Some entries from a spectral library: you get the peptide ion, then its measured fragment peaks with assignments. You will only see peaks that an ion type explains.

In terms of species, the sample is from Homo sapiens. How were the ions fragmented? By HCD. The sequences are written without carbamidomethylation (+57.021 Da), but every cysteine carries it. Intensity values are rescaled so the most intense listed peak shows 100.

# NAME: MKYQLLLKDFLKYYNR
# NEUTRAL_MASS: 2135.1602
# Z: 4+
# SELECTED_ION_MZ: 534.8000
MZ	INTENSITY	Ion
615.297	100	y4
626.355	95	y14(3+)
669.056	95	y15(3+)
136.077	47	imm(Y)
680.372	46	y10(2+)
736.921	31	y11(2+)
793.466	27	y12(2+)
452.230	20	y3
260.146	17	b2
623.841	17	y9(2+)
502.044	16	y15(4+)
299.641	13	y4-NH3(2+)
289.163	12	y2
175.121	10	y1
120.083	10	imm(F)
Confidence: 99%

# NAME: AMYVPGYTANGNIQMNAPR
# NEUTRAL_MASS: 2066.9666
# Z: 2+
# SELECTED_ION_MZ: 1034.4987
MZ	INTENSITY	Ion
366.151	100	b3
1603.776	94	y15
802.888	87	y15(2+) iso1
802.389	69	y15(2+)
136.077	43	imm(Y)
1000.502	31	y9
203.086	25	b2
1286.635	20	y12
716.358	20	y6
1185.587	11	y11
793.881	10	y15-NH3(2+)
588.295	9	y5
318.149	8	internal PGY
465.221	7	b4
155.083	5	internal PG
Confidence: 99%

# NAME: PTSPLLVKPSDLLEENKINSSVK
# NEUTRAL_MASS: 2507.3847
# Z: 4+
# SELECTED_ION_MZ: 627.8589
MZ	INTENSITY	Ion
129.103	100	y1-H2O
836.948	82	y15(2+)
742.098	40	y20(3+) iso1
268.131	33	b3-H2O
171.114	30	a2
804.459	27	y22(3+)
647.378	25	y6
199.109	24	b2
770.771	23	y21(3+)
901.498	23	y16(2+) iso1
324.231	23	internal PLL
609.367	22	b6
741.765	22	y20(3+)
708.436	19	b7
900.992	18	y16(2+)
147.114	18	y1
423.299	17	internal PLLV
211.146	17	internal PL
181.098	17	b2-H2O
496.281	16	b5
950.527	15	y17(2+)
534.293	15	y5
1147.597	14	y10
889.516	12	y8
558.302	12	y15(3+)
411.263	12	internal SPLL
300.121	11	internal PSD
286.141	11	b3
130.087	11	y1-NH3
298.178	11	internal SPL
828.444	11	y15-NH3(2+)
1018.555	10	y9
891.998	10	y16-H2O(2+)
183.151	10	internal PL-CO
228.172	10	y2-H2O
413.207	9	internal PSDL
788.427	9	y14(2+)
591.352	8	b6-H2O
601.001	8	y16(3+)
687.393	8	y12(2+)
Confidence: 99%